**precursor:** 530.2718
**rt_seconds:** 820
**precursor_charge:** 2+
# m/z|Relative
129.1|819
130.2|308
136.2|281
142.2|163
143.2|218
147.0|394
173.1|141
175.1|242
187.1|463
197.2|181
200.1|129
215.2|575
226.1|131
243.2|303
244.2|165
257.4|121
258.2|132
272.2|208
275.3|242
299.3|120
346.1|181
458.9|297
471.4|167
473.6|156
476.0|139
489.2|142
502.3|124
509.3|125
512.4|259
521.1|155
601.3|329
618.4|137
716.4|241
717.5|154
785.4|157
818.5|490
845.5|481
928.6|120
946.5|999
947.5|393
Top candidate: ITEDYYKK
Est. probability: 0.99
Modified residues: none; Formula: C49H74N10O16; Calculated mass: 1058.5284 Da; Matched intensity: 54%; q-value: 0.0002; Protein: Dihydroxy-acid dehydratase (ilvD, P57656); Position in protein: 242-249; Observed mass: 1058.529 Da; Residues the ladder does not order: none
Labelled peaks: 129.1 = y1-H2O, 136.2 = Y immonium, 147.0 = y1, 187.1 = a2, 197.2 = b2-H2O, 215.2 = b2, 258.2 = y2-NH3, 275.3 = y2, 601.3 = y4, 716.4 = y5, 785.4 = b6, 845.5 = y6, 946.5 = y7, 947.5 = y7 isotope

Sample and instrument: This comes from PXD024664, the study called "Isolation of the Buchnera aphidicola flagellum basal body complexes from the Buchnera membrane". Source species: Buchnera aphidicola str. APS (Acyrthosiphon pisum). Conditions of this sample: strain: APS (symbiont of Acyrthosiphon pisum); material: Buchnera cells isolated from pea aphids; host: Acyrthosiphon pisum line LSR1, 4th instar. Digestion was done with trypsin. The instrument in this experiment was Orbitrap Fusion. Low-resolution MS/MS; allow 0.5 m/z on fragment masses.